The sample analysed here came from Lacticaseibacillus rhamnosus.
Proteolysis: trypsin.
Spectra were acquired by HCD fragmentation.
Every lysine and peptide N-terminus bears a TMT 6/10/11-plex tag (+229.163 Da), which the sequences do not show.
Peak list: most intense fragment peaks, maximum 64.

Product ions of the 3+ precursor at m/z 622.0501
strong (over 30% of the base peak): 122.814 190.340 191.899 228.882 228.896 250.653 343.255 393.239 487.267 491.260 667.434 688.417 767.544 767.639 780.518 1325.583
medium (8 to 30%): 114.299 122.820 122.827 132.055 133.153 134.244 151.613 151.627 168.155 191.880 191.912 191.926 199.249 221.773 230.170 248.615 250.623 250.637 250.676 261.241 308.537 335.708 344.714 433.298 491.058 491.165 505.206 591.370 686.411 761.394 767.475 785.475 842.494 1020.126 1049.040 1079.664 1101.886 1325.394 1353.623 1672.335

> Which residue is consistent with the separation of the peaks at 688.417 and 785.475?
It works out to 97.058, which fits proline (P) (residue mass 97.053).

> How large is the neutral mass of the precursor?
Applying (m/z − 1.00728) × 3 yields 1863.128 Da.

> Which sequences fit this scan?
IPAGVLLEGPPGTGK
Certainty: 99%
Could also be: none

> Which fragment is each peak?
mz,ion
433.30,y2 +GK
591.37,y4 +GT
688.42,y5 +P
344.71,y5++
785.48,y6 +P
393.24,y6++
842.49,y7 +G
343.26,b1 +I
667.43,b5
780.52,b6 +L
1079.66,b9 +LEG
335.71,y5-H2O++
230.17,cleaved tag

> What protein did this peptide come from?
ATP-dependent zinc metalloprotease FtsH (ftsH, A0A179XEP5), residues 221 to 235.

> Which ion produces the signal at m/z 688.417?
mz=688.417; ion=y5; description=the last 5 residues (PGTGK), charge 1+